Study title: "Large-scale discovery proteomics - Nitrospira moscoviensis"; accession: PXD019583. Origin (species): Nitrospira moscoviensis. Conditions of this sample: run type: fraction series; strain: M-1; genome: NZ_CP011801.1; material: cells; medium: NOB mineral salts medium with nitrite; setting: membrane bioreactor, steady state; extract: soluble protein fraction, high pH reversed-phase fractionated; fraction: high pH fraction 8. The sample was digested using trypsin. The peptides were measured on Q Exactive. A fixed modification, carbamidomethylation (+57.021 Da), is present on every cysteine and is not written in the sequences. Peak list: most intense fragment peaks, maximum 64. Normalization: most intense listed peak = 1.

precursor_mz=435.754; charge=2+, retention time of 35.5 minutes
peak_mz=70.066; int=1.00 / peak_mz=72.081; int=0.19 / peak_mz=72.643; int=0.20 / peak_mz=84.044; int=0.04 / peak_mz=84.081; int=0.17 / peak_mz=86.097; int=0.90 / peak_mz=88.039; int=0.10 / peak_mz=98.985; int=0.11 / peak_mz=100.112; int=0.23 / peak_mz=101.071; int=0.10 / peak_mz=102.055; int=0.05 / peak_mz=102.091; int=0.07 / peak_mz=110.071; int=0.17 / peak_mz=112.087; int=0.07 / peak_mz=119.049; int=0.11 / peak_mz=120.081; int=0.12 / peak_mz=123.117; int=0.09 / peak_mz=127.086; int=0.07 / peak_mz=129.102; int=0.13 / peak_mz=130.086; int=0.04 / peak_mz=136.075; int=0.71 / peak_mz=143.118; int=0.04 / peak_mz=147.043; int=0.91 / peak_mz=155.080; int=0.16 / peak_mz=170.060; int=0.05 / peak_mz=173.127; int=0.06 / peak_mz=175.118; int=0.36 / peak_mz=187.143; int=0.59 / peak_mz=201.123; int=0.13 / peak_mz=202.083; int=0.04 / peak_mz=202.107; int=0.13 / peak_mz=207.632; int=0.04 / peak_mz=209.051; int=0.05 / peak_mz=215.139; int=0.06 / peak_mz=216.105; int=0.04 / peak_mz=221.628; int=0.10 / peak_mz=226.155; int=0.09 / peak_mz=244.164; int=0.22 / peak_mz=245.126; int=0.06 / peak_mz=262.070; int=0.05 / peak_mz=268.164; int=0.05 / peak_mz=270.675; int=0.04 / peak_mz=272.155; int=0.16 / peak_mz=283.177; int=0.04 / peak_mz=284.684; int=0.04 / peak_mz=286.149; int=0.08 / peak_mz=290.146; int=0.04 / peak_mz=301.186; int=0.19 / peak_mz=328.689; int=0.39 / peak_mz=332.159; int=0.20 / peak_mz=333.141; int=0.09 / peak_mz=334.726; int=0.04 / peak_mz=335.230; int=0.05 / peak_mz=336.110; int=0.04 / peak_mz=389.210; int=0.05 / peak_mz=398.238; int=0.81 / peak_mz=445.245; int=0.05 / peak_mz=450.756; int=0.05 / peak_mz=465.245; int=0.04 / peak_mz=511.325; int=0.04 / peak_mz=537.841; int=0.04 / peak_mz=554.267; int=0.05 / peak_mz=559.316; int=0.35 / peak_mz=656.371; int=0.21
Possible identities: {"TIPGLVDR": "99%"}
PTMs: none
Monoisotopic mass: 869.4971 Da
Share of listed intensity explained: 40%
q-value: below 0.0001
Taxon: Nitrospira moscoviensis
Observed mass: 869.493 Da
Annotated peaks:
Imm-P	70.066
Imm-V	72.081
Imm-L/I	86.097
Imm-D	88.039
Imm-R-NH3	112.087
y_1	175.118
a_2	187.143
b_2	215.139
internal IPG	268.164
y_2	290.146
y_6++	328.689
y_3	389.210
y_5	559.316
y_6	656.371